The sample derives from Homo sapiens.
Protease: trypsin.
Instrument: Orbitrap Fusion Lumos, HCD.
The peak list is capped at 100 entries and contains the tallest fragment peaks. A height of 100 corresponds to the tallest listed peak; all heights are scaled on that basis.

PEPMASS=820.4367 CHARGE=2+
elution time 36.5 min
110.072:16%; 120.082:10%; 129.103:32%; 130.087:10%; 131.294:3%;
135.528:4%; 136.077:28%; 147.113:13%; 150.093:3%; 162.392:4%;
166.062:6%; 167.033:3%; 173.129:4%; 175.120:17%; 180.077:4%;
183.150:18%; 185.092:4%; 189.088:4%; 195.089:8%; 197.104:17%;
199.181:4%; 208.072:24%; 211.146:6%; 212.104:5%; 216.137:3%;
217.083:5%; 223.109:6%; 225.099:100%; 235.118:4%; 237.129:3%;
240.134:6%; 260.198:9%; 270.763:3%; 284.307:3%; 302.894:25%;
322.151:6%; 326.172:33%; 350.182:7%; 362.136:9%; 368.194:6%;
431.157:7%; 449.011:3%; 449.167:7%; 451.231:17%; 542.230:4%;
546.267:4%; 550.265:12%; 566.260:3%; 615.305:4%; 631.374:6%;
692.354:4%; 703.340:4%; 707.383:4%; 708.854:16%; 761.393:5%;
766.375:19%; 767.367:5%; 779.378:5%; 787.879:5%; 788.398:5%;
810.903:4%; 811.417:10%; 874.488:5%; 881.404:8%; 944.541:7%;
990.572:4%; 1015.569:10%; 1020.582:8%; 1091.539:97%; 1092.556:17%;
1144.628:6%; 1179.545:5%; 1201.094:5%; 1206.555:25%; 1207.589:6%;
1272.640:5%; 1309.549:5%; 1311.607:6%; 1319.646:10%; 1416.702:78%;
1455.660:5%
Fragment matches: 147.113 = y1; 260.198 = y2; 631.374 = y5; 944.541 = y8; 1015.569 = y9; 1144.628 = y10; 240.134 = b2; 368.194 = b3; 767.367 = b7; 129.103 = y1-H2O; 130.087 = y1-NH3; 692.354 = y12-NH3^2; 223.109 = b2-NH3; 350.182 = b3-H2O; 811.417 = parent-H2O^2
Proposed peptide: (pyro)-QKQQEAALELEELK (confidence 90%)
Mass error: +7.5 ppm
Cleavages seen: 9 of 13
Taxon: Homo sapiens
Order not shown by the fragments: Q1-K2, L8-E9, L10-E12
Probable second peptide in the scan: SHPLDPIDTVDFER, 2+, precursor 820.90. Ions: 175.120 = y1; 225.099 = b2; 322.151 = b3; 451.231 = y3; 550.265 = b5; 566.260 = y4; 766.375 = y6; 881.404 = y7; 1091.539 = y9; 1319.646 = y11; 1416.702 = y12